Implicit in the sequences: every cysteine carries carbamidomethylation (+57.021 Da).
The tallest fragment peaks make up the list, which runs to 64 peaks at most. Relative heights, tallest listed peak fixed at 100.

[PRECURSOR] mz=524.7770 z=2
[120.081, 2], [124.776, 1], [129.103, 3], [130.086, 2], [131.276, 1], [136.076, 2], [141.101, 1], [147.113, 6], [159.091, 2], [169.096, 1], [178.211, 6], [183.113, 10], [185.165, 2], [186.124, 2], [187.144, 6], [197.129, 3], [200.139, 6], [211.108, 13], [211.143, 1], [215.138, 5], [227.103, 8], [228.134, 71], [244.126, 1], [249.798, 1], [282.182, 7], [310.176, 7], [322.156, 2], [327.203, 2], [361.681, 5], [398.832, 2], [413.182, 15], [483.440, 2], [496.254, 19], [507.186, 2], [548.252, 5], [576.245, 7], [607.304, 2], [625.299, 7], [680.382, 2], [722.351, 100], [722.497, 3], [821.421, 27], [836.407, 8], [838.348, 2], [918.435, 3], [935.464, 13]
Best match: LNVPEWYK [confident, 99%]
PTMs: none; Error: +0.5 ppm; Intensity explained: 81%; Cleavages seen: 7 of 7; Precursor neutral mass: 1047.539 Da; Order taken from the database: none
Annotation: 147.113 [y1], 310.176 [y2], 496.254 [y3], 625.299 [y4], 722.351 [y5], 361.681 [y5 2+], 821.421 [y6], 935.464 [y7], 228.134 [b2], 327.203 [b3], 129.103 [y1-H2O], 130.086 [y1-NH3], 918.435 [y7-NH3], 211.108 [b2-NH3], 200.139 [a2], 197.129 [VP internal], 227.103 [PE internal], 413.182 [PEW internal], 576.245 [PEWY internal], 136.076 [immonium Y], 159.091 [immonium W]

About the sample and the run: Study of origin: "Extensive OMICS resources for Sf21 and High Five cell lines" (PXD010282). Species in the dataset: Spodoptera frugiperda and Trichoplusia ni. Protein cleavage by trypsin. Fragment peaks have been charge-reduced to 1+ wherever their charge could be determined.